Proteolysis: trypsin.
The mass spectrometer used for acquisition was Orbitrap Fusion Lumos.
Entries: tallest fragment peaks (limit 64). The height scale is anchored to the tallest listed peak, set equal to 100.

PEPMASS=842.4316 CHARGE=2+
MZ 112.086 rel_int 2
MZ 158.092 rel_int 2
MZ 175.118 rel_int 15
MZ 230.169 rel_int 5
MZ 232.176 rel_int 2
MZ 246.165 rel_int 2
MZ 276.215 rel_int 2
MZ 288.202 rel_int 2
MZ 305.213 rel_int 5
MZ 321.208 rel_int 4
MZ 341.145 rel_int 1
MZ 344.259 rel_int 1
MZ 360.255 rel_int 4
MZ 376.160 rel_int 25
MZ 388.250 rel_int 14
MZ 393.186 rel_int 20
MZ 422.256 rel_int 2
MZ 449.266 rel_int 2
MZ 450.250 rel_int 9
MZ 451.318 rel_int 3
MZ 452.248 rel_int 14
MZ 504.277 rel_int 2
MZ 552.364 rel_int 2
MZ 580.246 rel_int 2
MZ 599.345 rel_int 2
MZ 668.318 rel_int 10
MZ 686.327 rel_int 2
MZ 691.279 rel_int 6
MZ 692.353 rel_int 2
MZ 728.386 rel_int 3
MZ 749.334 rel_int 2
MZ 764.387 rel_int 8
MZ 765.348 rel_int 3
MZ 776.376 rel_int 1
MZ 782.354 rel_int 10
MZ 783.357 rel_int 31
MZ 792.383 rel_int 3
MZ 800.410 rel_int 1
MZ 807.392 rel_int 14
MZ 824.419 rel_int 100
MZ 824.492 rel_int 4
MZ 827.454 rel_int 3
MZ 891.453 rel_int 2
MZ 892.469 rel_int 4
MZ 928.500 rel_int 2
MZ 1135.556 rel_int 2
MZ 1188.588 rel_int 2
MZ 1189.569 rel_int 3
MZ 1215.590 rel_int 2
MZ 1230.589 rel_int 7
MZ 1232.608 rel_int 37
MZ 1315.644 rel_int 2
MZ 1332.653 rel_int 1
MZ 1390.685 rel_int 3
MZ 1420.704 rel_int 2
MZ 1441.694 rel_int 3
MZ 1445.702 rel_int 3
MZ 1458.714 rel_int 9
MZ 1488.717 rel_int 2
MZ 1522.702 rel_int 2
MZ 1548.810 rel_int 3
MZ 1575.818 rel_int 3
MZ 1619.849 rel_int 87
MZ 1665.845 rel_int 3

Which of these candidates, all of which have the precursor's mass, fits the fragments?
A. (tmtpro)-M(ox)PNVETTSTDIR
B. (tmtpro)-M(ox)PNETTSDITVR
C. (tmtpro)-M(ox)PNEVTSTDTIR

Selected: C, (tmtpro)-M(ox)PNEVTSTDTIR. Matches (b and y ions) = 8 for A, 6 for B and 10 for C.

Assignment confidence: very strong
Annotation: 112.086 = immonium R-NH3 | 158.092 = y1-NH3 | 175.118 = y1 | 288.202 = y2 | 305.213 = cleaved tag | 452.248 = b1 | 504.277 = y4 | 599.345 = b3-CH4SO | 692.353 = y6 | 728.386 = b4-CH4SO | 764.387 = a4 | 776.376 = y7-NH3 | 792.383 = b4 | 827.454 = b5-CH4SO | 891.453 = b5 | 892.469 = y8 | 928.500 = b6-CH4SO | 1135.556 = y10 | 1215.590 = y11-NH3 | 1232.608 = y11 | 1332.653 = b10-CH4SO